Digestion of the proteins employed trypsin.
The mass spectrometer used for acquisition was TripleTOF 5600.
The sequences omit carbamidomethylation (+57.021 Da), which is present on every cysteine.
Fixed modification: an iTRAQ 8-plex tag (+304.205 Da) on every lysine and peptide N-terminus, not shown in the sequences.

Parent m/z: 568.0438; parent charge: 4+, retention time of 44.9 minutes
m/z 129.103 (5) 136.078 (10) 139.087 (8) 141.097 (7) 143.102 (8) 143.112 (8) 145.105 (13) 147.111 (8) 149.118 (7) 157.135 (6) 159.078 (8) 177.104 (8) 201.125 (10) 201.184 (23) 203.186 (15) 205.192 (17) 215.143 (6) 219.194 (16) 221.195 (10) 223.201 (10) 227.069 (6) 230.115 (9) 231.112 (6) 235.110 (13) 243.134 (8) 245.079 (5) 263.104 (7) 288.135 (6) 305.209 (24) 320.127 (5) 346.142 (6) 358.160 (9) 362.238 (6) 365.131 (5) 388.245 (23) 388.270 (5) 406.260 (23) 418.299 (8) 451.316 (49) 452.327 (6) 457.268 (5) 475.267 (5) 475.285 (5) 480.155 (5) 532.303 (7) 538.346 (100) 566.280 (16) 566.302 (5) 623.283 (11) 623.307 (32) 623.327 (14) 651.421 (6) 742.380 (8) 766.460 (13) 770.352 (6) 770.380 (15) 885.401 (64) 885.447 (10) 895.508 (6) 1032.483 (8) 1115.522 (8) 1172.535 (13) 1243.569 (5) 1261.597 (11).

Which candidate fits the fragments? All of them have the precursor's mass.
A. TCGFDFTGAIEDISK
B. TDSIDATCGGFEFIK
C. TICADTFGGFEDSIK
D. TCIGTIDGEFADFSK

A. Matching the b and y ions to the spectrum gives 11 for A, 2 for B, 4 for C and 4 for D.

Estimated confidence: firm, 99%
Peak labels: 159.078 internal TG, 201.125 internal IS, 230.115 internal TGA, 243.134 internal IE, 263.104 internal FD, 358.160 internal IED, 406.260 b1, 451.316 y1, 480.155 internal CGFD, 538.346 y2, 566.302 b2, 623.307 b3, 766.460 y4, 770.380 b4, 885.401 b5, 895.508 y5, 1032.483 b6, 1115.522 b7-H2O, 1172.535 b8-H2O, 1243.569 b9-H2O, 1261.597 b9